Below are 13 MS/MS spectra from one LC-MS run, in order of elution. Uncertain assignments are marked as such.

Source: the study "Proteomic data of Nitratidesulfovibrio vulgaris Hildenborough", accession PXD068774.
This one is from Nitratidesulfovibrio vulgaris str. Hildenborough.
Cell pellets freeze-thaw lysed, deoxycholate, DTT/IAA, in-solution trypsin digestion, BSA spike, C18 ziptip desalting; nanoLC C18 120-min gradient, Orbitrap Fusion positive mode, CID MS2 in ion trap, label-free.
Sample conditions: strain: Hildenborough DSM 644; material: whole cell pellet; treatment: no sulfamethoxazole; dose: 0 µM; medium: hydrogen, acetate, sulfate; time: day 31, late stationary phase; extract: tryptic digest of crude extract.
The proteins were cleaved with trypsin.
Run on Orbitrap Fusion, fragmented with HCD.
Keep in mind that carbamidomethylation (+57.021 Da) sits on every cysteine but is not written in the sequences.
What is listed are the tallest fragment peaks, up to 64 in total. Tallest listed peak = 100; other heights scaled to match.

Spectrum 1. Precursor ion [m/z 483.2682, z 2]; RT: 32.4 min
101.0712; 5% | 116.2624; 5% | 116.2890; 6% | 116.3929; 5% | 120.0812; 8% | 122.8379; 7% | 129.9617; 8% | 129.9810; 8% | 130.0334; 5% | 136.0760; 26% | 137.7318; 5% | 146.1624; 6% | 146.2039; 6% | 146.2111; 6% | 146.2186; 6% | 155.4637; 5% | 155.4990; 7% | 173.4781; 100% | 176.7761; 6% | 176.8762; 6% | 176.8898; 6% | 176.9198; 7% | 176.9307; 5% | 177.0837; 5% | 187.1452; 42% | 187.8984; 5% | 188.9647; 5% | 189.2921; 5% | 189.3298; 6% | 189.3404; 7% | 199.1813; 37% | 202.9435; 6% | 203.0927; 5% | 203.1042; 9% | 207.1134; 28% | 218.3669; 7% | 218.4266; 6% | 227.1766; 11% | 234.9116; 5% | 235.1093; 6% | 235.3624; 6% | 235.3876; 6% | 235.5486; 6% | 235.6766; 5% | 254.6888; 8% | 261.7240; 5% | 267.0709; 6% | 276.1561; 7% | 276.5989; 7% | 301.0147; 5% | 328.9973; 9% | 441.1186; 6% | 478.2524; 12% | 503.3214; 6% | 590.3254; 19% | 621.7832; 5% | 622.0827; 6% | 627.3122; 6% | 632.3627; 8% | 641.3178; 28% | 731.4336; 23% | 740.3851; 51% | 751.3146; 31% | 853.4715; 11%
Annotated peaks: 136.08 is Imm-Y, 207.11 is a2, 235.11 is b2, 503.32 is y5, 632.36 is y6, 731.43 is y7
Peptide call: AYVETALAK, probability 40%
Likely co-fragmented peptide: ILVYTTEK, 2+, precursor 483.78. Ions: 227.18 is b2, 276.16 is y2, 478.25 is y4, 641.32 is y5, 740.39 is y6, 853.47 is y7

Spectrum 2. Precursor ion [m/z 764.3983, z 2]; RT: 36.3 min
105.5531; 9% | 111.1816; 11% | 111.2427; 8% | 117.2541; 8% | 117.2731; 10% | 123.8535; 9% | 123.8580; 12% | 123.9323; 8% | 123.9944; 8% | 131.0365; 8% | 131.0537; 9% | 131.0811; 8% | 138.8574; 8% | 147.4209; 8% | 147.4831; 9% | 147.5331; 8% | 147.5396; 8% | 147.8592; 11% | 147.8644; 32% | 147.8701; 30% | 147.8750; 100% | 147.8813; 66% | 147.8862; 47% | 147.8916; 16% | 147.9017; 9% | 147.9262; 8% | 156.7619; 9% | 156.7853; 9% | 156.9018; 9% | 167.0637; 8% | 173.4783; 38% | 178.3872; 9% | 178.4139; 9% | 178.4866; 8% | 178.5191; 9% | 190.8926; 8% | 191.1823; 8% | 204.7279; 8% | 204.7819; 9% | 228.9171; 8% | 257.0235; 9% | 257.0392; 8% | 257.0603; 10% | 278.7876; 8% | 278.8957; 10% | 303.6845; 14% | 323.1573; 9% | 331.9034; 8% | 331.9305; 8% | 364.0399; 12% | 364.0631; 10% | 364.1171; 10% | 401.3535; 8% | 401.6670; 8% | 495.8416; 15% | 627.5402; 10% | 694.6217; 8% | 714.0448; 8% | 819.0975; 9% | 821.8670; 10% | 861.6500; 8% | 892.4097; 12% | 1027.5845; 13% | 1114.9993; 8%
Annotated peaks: nothing assigned
Peptide call: none found

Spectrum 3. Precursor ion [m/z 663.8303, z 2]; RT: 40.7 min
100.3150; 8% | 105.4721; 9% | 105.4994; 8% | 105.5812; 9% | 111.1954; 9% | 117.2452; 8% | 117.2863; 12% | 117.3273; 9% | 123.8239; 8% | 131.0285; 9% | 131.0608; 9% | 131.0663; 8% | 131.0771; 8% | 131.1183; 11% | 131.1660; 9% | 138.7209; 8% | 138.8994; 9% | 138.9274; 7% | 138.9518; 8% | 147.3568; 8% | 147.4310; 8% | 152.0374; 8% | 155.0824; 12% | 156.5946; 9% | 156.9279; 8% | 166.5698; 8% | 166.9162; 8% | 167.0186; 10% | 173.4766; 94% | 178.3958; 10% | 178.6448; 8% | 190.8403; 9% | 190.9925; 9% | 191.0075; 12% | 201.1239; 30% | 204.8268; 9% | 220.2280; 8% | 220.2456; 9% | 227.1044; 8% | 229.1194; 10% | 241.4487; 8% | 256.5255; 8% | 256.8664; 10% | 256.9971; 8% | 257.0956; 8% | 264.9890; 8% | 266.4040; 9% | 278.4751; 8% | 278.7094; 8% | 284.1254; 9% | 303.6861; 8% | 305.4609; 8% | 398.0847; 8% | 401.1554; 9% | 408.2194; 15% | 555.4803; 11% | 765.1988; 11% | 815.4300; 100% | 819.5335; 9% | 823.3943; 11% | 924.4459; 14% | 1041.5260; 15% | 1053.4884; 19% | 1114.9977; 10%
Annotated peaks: 201.12 is a2, 229.12 is b2, 284.13 is internal GPE, 408.22 is y7^2, 815.43 is y7, 1041.53 is y9
Peptide call: DLGPEPLETEAR, probability 45%

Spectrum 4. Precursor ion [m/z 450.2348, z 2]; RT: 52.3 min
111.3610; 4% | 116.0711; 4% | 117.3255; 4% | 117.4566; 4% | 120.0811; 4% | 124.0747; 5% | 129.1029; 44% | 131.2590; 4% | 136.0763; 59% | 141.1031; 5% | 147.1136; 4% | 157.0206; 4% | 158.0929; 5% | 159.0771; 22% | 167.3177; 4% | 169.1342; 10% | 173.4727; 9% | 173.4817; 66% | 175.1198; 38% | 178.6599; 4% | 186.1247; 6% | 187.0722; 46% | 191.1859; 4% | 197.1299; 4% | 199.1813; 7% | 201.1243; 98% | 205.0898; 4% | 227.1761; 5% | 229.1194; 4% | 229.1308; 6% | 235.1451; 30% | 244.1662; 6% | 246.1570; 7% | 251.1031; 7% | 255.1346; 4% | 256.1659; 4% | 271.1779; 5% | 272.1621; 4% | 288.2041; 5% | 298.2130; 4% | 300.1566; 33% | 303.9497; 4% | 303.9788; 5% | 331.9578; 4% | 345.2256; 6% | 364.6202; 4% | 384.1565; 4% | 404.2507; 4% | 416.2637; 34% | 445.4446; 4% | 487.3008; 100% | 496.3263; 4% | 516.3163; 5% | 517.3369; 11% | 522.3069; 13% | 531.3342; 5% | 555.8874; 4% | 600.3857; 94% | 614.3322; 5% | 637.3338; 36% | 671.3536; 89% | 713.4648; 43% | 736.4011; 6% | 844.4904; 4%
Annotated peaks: nothing assigned
Peptide call: no peptide assigned
Seems to contain ions of: DALLAAVAR, 2+, precursor 450.27. Ions: 175.12 is y1, 187.07 is b2, 246.16 is y2, 300.16 is b3, 345.23 is y3, 416.26 is y4, 487.30 is y5, 600.39 is y6, 713.46 is y7

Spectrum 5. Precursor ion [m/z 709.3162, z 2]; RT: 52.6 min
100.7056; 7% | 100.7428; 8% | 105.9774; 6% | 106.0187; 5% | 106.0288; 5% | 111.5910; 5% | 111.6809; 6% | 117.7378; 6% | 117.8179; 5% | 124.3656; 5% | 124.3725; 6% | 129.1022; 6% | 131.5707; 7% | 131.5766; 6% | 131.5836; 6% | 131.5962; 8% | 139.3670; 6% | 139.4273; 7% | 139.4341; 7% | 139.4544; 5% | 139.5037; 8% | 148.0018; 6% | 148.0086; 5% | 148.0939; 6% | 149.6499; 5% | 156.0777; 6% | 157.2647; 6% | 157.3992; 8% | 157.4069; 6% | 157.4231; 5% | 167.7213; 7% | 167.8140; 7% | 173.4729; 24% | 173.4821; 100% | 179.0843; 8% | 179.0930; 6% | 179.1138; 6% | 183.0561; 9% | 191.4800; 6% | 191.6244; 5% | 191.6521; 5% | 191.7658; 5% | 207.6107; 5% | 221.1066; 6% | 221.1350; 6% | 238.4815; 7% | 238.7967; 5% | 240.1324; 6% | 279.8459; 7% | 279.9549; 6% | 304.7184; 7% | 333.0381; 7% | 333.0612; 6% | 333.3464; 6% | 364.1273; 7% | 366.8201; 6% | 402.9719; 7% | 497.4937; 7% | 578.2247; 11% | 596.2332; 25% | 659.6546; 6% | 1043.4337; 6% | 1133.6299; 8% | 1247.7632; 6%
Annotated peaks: nothing assigned
Peptide call: no peptide assigned

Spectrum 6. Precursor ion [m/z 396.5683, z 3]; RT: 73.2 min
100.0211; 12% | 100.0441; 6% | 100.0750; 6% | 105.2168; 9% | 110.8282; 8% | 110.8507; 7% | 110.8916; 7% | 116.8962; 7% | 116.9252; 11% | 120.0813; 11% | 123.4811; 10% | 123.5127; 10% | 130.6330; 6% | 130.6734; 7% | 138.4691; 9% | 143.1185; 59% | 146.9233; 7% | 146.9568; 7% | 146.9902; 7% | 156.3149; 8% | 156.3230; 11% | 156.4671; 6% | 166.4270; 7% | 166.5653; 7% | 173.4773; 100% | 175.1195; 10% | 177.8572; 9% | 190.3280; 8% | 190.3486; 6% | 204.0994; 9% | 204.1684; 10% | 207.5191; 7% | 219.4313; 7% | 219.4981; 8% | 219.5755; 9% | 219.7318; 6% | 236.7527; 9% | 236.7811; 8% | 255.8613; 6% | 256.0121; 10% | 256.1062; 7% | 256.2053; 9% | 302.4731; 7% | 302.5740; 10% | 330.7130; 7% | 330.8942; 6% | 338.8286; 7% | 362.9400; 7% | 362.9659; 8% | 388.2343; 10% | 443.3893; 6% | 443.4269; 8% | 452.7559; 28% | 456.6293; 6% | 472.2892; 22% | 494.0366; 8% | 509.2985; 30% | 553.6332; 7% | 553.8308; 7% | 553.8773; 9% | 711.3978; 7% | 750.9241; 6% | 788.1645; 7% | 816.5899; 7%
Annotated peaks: nothing assigned
Peptide call: no peptide assigned

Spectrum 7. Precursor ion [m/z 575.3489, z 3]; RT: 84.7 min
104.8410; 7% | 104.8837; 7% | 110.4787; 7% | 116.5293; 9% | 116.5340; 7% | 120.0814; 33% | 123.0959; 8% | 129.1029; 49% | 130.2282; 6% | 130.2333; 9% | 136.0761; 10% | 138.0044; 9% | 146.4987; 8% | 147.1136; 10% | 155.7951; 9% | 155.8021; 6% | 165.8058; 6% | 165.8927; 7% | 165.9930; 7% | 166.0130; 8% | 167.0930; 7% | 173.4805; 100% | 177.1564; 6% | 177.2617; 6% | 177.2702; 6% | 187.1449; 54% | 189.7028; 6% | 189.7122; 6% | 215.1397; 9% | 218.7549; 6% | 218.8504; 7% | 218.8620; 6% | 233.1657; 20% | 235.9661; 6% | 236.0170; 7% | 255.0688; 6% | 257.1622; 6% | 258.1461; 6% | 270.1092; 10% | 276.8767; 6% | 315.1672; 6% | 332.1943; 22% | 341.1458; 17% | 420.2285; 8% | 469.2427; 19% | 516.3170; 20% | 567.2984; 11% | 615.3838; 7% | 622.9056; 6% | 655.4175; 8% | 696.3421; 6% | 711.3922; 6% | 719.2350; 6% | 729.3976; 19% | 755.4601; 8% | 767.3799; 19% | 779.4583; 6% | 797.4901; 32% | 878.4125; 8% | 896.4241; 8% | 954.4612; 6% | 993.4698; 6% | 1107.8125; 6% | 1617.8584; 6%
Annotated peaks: 129.10 is y1-H2O, 147.11 is y1, 187.14 is a2, 215.14 is b2, 655.42 is y13^2, 755.46 is y15^2, 797.49 is y8
Peptide call: TLEATGIIKPQVGAVVK, probability 70%
Likely co-fragmented peptide: FLKPGDAPEAEFCIK, 3+, precursor 574.62. Ions: 420.23 is y3, 567.30 is y4, 696.34 is y5, 729.40 is b7, 767.38 is y6, 896.42 is y7, 993.47 is y8

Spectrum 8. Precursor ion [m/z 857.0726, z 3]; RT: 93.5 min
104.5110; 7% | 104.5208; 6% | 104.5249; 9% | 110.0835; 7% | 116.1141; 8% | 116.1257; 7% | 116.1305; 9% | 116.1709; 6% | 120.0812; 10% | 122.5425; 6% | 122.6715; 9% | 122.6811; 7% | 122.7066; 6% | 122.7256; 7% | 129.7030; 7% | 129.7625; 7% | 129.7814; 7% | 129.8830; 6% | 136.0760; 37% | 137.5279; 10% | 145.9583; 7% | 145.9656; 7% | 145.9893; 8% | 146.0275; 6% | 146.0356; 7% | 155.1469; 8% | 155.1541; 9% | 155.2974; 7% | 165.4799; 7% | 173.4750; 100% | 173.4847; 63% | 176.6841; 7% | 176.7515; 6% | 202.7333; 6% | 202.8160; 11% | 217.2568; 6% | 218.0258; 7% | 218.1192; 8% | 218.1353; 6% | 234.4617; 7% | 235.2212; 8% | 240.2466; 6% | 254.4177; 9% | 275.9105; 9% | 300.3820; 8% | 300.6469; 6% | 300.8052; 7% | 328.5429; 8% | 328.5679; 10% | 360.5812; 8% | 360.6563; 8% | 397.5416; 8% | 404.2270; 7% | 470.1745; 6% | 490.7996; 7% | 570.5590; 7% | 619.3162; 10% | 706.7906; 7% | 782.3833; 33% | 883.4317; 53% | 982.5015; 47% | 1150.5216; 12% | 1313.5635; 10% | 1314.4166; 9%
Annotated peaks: nothing assigned
Peptide call: no confident match
Seems to contain ions of: YLSAHEQSSFYTTAVTYNTQTR, 3+, precursor 856.74. Ions: 404.23 is y3, 619.32 is y5, 782.38 is y6, 883.43 is y7, 982.50 is y8, 1150.52 is b10

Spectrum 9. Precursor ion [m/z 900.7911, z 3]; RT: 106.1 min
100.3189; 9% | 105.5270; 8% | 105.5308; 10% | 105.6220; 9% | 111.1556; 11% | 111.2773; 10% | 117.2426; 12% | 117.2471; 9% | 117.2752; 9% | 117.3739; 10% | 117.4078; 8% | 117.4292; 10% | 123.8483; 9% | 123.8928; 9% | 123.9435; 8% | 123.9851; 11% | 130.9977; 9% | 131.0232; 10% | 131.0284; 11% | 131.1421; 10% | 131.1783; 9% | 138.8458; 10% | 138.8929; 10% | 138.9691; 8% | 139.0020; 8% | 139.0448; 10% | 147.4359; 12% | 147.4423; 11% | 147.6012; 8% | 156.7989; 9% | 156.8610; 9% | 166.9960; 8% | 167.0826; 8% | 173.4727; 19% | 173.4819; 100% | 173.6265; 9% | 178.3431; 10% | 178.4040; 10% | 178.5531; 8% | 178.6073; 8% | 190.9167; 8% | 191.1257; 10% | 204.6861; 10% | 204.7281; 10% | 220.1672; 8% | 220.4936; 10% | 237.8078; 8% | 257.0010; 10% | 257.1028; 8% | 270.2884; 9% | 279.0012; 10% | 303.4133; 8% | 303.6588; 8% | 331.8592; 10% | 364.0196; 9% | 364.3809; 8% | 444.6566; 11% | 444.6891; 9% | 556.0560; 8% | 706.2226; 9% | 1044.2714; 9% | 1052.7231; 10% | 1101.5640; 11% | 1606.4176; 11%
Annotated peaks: nothing assigned
Peptide call: no confident match

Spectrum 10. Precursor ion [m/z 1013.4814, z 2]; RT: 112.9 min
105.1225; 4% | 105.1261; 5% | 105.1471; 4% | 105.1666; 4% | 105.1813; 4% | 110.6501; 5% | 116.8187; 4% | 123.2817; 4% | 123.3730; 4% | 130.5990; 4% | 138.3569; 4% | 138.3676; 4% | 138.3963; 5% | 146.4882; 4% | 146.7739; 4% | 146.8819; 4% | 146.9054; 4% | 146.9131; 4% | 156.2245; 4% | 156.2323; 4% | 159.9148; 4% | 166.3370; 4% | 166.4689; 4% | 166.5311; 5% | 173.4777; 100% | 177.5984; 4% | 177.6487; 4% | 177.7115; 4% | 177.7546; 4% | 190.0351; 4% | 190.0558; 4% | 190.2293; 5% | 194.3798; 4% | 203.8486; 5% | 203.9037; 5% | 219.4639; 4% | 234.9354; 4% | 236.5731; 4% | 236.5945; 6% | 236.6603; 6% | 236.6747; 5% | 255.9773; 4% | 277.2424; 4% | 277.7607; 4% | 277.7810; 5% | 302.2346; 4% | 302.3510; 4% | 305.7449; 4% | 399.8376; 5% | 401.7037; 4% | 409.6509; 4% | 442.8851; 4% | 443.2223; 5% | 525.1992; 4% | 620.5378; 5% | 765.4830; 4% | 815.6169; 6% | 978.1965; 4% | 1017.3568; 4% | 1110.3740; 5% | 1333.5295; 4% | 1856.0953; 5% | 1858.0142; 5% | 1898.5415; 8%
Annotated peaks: nothing assigned
Peptide call: unassigned

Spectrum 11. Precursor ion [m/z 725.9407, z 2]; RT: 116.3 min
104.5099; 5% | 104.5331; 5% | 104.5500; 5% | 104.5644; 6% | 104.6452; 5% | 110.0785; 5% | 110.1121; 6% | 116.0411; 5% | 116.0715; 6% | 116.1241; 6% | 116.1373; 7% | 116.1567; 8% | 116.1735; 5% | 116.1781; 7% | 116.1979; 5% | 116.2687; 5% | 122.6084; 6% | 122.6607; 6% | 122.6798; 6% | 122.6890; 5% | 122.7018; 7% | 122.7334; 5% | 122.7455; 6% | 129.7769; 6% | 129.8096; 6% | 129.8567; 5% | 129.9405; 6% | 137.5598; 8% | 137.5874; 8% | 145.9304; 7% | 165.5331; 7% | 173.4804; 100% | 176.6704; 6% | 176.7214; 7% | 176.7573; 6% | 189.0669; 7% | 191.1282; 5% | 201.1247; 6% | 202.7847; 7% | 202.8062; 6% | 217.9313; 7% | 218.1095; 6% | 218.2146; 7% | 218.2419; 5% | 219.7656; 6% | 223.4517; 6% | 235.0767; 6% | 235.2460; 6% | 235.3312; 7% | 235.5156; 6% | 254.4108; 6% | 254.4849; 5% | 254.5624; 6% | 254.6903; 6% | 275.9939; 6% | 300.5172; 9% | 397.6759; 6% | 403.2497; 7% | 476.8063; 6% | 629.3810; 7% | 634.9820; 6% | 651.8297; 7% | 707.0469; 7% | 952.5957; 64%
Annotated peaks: 476.81 is y9^2, 629.38 is y6, 952.60 is y9
Peptide call: LAGTGVPLLGINLGR, probability 30%

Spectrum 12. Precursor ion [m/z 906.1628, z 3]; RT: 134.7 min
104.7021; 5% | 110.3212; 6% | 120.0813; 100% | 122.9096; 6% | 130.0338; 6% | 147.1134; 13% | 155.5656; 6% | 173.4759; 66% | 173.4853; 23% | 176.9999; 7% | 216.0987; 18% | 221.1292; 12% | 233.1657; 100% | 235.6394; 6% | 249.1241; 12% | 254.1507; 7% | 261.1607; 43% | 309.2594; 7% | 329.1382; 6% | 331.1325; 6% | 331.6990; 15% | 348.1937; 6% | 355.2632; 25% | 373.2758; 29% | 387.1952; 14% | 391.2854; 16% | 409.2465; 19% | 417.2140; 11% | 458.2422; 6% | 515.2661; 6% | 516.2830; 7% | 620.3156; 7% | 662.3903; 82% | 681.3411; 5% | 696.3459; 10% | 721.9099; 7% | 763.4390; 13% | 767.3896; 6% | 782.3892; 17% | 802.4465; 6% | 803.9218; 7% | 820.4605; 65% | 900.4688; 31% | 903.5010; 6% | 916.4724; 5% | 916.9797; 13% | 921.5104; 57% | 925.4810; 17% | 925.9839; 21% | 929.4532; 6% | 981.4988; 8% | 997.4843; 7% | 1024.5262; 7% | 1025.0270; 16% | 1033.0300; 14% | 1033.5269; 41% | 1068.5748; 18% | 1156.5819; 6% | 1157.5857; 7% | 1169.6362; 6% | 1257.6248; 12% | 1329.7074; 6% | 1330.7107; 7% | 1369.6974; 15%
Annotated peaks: nothing assigned
Peptide call: unidentified

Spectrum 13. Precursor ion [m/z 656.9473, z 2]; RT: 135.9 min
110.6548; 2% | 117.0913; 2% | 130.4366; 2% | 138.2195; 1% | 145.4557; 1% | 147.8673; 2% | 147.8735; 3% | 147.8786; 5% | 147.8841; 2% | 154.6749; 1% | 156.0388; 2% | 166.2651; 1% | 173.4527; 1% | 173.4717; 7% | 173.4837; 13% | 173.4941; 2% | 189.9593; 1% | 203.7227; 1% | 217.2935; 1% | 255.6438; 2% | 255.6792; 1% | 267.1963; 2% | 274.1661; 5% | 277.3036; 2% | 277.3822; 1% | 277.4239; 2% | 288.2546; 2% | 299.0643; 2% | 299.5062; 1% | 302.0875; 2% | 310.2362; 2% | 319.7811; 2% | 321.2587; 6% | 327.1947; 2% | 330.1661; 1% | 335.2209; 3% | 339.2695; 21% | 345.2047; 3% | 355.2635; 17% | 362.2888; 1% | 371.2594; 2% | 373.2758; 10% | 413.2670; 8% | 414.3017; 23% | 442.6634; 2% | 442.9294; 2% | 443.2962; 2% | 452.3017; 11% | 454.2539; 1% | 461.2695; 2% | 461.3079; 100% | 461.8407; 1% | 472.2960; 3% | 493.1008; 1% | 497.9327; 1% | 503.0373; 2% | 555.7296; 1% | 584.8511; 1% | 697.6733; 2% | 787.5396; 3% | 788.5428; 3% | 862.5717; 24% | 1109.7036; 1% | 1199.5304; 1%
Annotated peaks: nothing assigned
Peptide call: unidentified